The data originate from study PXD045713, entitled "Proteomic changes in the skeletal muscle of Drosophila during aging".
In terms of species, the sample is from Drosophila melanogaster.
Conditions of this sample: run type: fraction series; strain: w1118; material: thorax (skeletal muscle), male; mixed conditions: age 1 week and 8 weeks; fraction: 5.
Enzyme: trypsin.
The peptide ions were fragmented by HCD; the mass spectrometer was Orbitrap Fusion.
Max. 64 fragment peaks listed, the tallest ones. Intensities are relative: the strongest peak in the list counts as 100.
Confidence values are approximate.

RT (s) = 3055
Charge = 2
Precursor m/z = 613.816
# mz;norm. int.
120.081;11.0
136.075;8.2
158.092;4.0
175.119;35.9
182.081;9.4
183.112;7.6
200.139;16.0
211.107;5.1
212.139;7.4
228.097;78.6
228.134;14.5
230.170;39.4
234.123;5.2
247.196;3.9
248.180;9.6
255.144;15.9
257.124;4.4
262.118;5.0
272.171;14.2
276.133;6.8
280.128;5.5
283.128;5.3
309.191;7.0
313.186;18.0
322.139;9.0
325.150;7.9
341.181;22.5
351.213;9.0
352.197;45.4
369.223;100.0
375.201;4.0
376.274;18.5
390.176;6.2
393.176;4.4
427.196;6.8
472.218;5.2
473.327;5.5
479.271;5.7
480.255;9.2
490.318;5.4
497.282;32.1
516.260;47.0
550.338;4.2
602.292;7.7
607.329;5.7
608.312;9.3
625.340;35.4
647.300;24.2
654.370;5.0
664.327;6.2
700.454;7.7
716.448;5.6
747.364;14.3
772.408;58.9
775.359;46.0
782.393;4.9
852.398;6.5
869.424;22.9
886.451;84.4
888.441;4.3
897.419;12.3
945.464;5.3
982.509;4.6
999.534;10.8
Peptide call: [+42.0106]-ANLNFQQPPR
P(correct): 0.99
Mods: acetylation on the N-terminus; Monoisotopic mass: 1225.6204 Da; Explained intensity: 65%; Cleavages seen: 8 of 9; Organism: Drosophila melanogaster; Observed mass: 1225.617 Da
Peak identities:
120.08: imm. F
158.09: y1-NH3
175.12: y1
200.14: internal NL-CO
228.10: b2
228.13: internal NL
234.12: internal NF-CO
255.14: y2-NH3
257.12: internal QQ
262.12: internal NF
272.17: y2
276.13: internal FQ
313.19: a3
341.18: b3
351.21: y3-H2O
352.20: y3-NH3
369.22: y3
375.20: internal LNF
390.18: internal NFQ
479.27: y4-H2O
480.26: y4-NH3
497.28: y4
602.29: b5
608.31: y5-NH3
625.34: y5
772.41: y6
869.42: y7-NH3
886.45: y7
982.51: y8-NH3
999.53: y8